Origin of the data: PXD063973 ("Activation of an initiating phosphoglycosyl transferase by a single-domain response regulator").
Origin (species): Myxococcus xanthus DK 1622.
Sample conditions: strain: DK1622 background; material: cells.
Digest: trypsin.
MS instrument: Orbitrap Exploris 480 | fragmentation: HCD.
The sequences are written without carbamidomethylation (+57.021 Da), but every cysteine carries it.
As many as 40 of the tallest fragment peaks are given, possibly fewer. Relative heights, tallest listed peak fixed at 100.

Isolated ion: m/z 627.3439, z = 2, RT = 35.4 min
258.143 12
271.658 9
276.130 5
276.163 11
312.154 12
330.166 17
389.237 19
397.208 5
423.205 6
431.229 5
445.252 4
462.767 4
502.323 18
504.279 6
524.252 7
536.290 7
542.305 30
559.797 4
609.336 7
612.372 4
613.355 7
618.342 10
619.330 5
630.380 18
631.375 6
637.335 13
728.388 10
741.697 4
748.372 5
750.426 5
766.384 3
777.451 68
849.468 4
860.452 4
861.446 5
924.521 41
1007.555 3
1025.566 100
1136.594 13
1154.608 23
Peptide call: VETFFQLIEK
ID confidence: very high, 99%
Molecular formula: C60H92N12O17
Explained intensity: 73%
Backbone bonds with an ion: 7 of 9
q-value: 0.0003
From protein: histidine kinase (MXAN_0461, Q1DF42)
Protein positions: 56-65
Order not shown by the fragments: I8-K10
Peaks accounted for:
258.143 12 y2-H2O
271.658 9 ?
276.130 5 ?
276.163 11 ?
312.154 12 b3-H2O
330.166 17 b3
389.237 19 y3
397.208 5 ?
423.205 6 internal-FFQ
431.229 5 ?
445.252 4 ?
462.767 4 y7²⁺
502.323 18 y4
504.279 6 y8-H2O²⁺
524.252 7 internal-TFFQ
536.290 7 internal-FFQL
542.305 30 ?
559.797 4 ?
609.336 7 ?
612.372 4 y5-H2O
613.355 7 y5-NH3
618.342 10 parent-H2O²⁺
619.330 5 ?
630.380 18 y5
631.375 6 ?
637.335 13 ?
728.388 10 ?
741.697 4 ?
748.372 5 ?
750.426 5 ?
766.384 3 ?
777.451 68 y6
849.468 4 ?
860.452 4 ?
861.446 5 ?
924.521 41 y7
1007.555 3 y8-H2O
1025.566 100 y8
1136.594 13 y9-H2O
1154.608 23 y9